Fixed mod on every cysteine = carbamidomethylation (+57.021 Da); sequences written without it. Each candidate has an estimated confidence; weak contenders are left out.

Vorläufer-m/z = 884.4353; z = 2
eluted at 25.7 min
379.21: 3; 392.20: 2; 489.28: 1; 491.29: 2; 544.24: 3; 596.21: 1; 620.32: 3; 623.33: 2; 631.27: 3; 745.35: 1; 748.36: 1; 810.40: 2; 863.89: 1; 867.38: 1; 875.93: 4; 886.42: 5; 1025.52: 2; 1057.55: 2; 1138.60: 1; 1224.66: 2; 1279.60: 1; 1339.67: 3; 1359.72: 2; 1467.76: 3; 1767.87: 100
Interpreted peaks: 489.28 -> y4; 620.32 -> y5 +M; 748.36 -> y6 +Q; 1224.66 -> y10; 1339.67 -> y11 +N[+0.9840]; 1467.76 -> y12 +K; 544.24 -> b5; 631.27 -> b6 +S; 1279.60 -> b11; 875.93 -> prec-NH3++; 1767.87 -> prec
Interpretation: DNAKN[+0.9840]SLYLQMNSLR
How sure: 98%
PTMs: deamidation on N5; Explained intensity: 82%; Stretches of unproven order: D1-A3, L7-L9, N12-R15

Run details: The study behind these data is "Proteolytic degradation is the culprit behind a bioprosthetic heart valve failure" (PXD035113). The biological material was derived from Homo sapiens. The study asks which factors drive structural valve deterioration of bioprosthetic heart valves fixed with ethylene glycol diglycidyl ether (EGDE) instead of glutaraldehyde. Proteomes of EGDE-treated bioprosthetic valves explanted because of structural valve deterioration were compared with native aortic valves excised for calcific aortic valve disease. Peptides were generated by digestion with trypsin. Note that the instrument was maXis.